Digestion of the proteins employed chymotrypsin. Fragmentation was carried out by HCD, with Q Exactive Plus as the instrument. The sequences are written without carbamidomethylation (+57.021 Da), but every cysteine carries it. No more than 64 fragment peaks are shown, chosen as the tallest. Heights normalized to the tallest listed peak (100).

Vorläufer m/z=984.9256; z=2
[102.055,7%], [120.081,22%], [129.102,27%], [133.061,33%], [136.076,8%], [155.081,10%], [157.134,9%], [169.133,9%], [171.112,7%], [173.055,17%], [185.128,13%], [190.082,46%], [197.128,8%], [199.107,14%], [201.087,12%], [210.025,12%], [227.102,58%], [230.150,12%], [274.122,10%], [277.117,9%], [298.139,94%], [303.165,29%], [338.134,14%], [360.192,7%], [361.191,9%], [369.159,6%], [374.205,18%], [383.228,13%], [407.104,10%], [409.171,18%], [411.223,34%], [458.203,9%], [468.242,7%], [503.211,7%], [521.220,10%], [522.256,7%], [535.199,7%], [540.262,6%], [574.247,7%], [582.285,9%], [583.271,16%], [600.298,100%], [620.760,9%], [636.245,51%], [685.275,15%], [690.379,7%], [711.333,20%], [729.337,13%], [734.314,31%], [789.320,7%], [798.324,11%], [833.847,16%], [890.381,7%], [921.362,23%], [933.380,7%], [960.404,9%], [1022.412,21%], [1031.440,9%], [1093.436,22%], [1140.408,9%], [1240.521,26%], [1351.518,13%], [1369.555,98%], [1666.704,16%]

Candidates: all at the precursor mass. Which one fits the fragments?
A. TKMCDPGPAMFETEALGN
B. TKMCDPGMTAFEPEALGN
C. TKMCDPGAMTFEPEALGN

B, sequence TKMCDPGMTAFEPEALGN. Tally of matched b and y ions: 12 for A, 21 for B and 19 for C.

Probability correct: 99%
Ion assignments: immonium E at 102.055, immonium F at 120.081, y1 at 133.061, int(PG) at 155.081, int(AL-CO) at 157.134, int(LG) at 171.112, y2-NH3 at 173.055, int(AL) at 185.128, y2 at 190.082, int(EP-CO) at 199.107, int(EA) at 201.087, int(EP) at 227.102, b2 at 230.150, int(FE) at 277.117, int(PEA) at 298.139, y3 at 303.165, b3 at 361.191, y4 at 374.205, int(MCD) at 407.104, int(PEAL) at 411.223, int(PGMTA) at 458.203, int(PEALG) at 468.242, b4-H2O at 503.211, b4 at 521.220, int(KMCD) at 535.199, y6-H2O at 582.285, y6-NH3 at 583.271, y6 at 600.298, b11++ at 620.760, b5 at 636.245, b12++ at 685.275, y7-H2O at 711.333, y7 at 729.337, b14-H2O++ at 789.320, b14++ at 798.324, b15++ at 833.847, b16++ at 890.381, b8 at 921.362, b9 at 1022.412, b10 at 1093.436, b11 at 1240.521, b12 at 1369.555, b15 at 1666.704